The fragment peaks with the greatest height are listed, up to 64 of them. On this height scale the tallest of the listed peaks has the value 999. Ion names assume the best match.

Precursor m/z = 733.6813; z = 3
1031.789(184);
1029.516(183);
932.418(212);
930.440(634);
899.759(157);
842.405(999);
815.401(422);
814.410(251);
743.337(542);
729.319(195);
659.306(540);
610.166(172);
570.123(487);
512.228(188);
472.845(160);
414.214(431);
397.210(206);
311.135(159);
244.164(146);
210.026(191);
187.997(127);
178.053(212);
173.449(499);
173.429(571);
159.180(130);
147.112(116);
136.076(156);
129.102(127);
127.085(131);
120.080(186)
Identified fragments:
| m/z | ion |
|---|---|
| 120.080 | F immonium |
| 129.102 | y1-18 |
| 136.076 | Y immonium |
| 147.112 | y1 |
| 397.210 | y3 |
| 414.214 | b3 |
| 512.228 | y4 |
| 659.306 | y5 |
| 743.337 | b6 |
| 814.410 | a7 |
| 815.401 | y7 |
| 842.405 | b7 |
First choice: IYHVDDVPSGSVDGVFDYSK [very likely]
Monoisotopic mass: 2198.0168 Da | Intensity explained: 48% | Backbone bonds with an ion: 8 of 19 | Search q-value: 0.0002 | From protein: WD repeat-containing protein 35 (Wdr35, Q8BND3) | Precursor neutral mass: 2198.022 Da | Stretches of unproven order: I1-H3, V4-D6, P8-D13, G14-V15, Y18-S19

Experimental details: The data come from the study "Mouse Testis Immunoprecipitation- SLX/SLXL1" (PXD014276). Organism of origin: Mus musculus. The sample: material: testis lysate; treatment: SLX/SLXL1 antibody immunoprecipitation. The peptides come from proteins digested with trypsin. The experiment used HCD for fragmentation.